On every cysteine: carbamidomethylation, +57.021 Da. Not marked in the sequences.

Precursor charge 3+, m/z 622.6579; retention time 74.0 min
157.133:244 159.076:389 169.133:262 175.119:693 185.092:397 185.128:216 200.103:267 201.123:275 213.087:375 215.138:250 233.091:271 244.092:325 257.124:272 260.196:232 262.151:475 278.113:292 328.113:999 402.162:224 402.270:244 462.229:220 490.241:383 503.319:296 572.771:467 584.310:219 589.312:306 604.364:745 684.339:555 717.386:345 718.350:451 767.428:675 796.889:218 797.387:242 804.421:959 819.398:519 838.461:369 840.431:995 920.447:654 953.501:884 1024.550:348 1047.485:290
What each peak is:
260.196  y2+
402.270  y4+
503.319  y5+
604.364  y6+
767.428  y7+
838.461  y8+
185.128  b2+
157.133  a2+
402.162  internal-SAQD
Putative peptide: LAQQSVSAQDAYTTAALK
Confidence in the match: 0.90
Competing matches: nothing close
Modifications: none
Chemical formula: C80H132N22O29
Calculated mass: 1864.9531 Da
Explained intensity: 19%
Neutral mass: 1864.952 Da

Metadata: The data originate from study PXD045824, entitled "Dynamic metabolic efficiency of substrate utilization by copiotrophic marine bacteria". Organisms in this study: Alteromonas macleodii and Ruegeria pomeroyi DSS-3. Sample conditions: strain: DSS-3; material: cells; medium: acetate. The enzyme used for digestion was trypsin. The data come from Orbitrap Fusion.